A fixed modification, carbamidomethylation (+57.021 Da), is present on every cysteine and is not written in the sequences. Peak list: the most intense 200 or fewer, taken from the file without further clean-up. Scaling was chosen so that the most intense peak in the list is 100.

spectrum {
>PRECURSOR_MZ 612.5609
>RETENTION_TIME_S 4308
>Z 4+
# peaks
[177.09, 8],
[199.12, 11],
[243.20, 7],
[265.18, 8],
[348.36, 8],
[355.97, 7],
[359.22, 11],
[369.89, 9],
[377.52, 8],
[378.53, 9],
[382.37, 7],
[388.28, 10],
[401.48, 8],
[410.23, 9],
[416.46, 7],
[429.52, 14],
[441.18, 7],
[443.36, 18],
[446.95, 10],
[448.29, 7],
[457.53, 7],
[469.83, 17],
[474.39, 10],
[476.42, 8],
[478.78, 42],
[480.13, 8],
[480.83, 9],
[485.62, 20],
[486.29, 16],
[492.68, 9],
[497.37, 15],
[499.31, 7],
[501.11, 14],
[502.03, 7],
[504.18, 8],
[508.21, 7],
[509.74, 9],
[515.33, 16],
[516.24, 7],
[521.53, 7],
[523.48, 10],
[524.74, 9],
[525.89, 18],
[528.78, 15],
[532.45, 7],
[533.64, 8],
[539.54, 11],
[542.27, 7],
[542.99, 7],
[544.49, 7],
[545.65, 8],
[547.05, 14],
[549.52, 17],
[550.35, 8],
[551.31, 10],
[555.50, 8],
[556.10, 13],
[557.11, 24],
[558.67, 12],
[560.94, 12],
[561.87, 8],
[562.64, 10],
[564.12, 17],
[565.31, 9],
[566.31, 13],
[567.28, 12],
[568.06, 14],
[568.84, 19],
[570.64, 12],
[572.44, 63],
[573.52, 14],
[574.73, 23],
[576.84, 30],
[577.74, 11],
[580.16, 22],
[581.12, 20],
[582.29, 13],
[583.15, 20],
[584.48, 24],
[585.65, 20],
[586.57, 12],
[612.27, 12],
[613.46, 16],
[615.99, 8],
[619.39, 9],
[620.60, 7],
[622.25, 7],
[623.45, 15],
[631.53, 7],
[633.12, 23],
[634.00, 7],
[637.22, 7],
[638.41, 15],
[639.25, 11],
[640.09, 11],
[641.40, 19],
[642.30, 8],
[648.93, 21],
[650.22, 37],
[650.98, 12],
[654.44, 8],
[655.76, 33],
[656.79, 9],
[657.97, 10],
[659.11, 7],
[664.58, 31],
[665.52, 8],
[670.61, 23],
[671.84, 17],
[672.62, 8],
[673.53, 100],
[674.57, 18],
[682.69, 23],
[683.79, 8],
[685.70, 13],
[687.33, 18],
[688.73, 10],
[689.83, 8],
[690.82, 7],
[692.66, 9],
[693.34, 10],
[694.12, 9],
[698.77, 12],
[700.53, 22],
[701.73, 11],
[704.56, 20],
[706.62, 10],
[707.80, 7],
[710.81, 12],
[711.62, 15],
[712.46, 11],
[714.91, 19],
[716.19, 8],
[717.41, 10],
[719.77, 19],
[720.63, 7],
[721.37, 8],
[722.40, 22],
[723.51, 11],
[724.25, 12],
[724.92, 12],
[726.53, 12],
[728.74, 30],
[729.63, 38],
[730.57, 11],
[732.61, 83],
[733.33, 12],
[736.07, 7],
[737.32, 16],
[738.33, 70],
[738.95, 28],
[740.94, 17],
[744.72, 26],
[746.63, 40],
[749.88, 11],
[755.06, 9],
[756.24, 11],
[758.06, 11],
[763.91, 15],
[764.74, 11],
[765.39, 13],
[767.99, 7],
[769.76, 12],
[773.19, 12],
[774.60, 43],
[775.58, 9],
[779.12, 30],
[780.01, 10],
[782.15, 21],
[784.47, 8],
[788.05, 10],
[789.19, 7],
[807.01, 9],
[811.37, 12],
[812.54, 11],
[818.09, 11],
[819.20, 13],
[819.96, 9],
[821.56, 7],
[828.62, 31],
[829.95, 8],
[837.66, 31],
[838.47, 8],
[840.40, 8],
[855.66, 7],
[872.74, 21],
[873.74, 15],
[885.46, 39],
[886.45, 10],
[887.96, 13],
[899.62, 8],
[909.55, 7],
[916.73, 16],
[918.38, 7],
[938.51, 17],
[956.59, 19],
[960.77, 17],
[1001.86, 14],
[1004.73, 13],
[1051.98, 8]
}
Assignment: VVTFCDYAQNTFQVTTGGVVLK
Estimated confidence: 0.99
Modified residues: only the fixed ones | Molecular formula: C110H171N27O34S | Theoretical neutral mass: 2446.2202 Da | Mass error: -2.3 ppm | Intensity explained: 21% | Bonds covered: 12 of 21 | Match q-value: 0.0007 | Observed mass: 2446.214 Da | Order not fixed by the main ion series: T3-D6, N10-T11, F12-Q13, G18-V19, V20-K22
Fragment assignments:
- 199.12: b2
- 243.20: y2-NH3
- 359.22: y3
- 515.33: y5
- 516.24: y5 isotope
- 572.44: y6
- 573.52: y6 isotope
- 650.22: b11^2+
- 673.53: y7
- 674.57: y7 isotope
- 682.69: y13^2+
- 722.40: b6
- 723.51: b6 isotope
- 746.63: y14^2+
- 774.60: y8
- 775.58: y8 isotope
- 782.15: y15^2+
- 788.05: b13^2+
- 828.62: b14-H2O^2+
- 837.66: b14^2+
- 885.46: b7
- 886.45: b7 isotope
- 938.51: b16^2+ or b8-H2O
- 956.59: b8

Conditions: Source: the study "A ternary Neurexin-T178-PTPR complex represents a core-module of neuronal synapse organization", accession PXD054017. Species in the dataset: Mus musculus and Rattus norvegicus. Recorded for this sample: material: brain membrane fraction; genotype: HA-NLGN1 knock-in; treatment: affinity purification with anti-HA-NLGN1; method: Orbitrap Elite, CID top10. Protease for the digest: trypsin. Fragmentation was carried out by CID. Fragment masses are of low resolution, good to about 0.5 m/z.